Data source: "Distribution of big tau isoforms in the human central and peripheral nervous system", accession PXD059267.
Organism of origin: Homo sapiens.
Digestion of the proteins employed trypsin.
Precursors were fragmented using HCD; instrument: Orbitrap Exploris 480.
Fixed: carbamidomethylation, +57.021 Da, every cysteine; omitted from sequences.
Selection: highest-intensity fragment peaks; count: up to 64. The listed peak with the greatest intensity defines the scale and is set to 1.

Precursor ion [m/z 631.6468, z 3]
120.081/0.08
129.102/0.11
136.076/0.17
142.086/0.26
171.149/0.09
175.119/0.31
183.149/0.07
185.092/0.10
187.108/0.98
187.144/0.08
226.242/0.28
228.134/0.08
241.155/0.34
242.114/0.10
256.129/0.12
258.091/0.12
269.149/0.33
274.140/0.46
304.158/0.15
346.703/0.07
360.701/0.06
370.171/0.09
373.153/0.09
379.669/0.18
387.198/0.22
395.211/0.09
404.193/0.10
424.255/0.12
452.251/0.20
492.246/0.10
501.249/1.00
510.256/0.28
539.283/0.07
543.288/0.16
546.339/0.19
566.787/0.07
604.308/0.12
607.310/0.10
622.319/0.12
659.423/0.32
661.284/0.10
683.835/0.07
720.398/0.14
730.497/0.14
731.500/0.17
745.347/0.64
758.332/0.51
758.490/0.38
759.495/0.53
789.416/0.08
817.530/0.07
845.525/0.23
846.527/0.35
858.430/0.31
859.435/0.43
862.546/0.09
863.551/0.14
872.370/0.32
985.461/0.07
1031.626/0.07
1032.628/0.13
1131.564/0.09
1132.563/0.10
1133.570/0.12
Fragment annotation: y3 +PCK 404.193 | y4 +P 501.249 | y5 +C 661.284 | y6 +P 758.332 | y6 2+ 379.669 | y7 +N 872.370 | y8 +I 985.461 | b2 +[+26.0157]-LE 269.149 | b5 +PSG 510.256 | b6 +P 607.310 | b7 +I 720.398 | y1-H2O 129.102 | y12-NH3 2+ 683.835 | b5-H2O 492.246 | b8-H2O 789.416 | a2 241.155 | PSG internal 242.114 | PSGPI internal 452.251 | PSGPIS internal 539.283
Likeliest peptide: [+26.0157]-LEPSGPISTINPCPPCK (0.85)
Mods: an acetaldehyde adduct on the N-terminus
Matched intensity: 32%
Cleavages seen: 10 of 16
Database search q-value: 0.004
Order not fixed by the main ion series: L1-E2, P3-G5, S8-T9, P15-K17